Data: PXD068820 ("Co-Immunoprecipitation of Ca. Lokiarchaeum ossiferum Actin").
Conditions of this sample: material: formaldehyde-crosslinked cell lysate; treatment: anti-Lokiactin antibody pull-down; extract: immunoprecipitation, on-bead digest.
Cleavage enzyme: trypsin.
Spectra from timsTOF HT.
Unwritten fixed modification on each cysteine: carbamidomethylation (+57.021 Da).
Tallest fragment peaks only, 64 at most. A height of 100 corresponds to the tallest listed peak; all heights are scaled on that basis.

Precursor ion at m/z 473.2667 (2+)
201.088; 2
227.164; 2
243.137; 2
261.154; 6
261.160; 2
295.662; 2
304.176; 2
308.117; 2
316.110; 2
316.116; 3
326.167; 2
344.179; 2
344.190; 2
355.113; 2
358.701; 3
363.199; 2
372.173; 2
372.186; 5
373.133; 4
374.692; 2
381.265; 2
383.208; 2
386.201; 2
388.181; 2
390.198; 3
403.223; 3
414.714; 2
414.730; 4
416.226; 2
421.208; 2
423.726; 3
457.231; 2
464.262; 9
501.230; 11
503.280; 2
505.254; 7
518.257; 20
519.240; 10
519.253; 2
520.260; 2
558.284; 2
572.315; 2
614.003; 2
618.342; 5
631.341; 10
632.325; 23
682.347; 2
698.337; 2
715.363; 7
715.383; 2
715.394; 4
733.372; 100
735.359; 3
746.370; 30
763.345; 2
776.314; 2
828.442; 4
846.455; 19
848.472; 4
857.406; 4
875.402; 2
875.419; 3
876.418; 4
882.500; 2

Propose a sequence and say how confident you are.
VITLEENK
Confidence: 99%

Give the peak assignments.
{"261.15": "y2", "344.18": "int(TLE)", "372.17": "int(LEE)", "372.19": "y3-H2O", "373.13": "int(EEN)", "390.20": "y3", "414.73": "y7-H2O++", "464.26": "precursor-H2O++", "501.23": "y4-H2O", "519.24": "y4", "632.33": "y5", "715.36": "y6-H2O", "733.37": "y6", "828.44": "y7-H2O", "846.46": "y7"}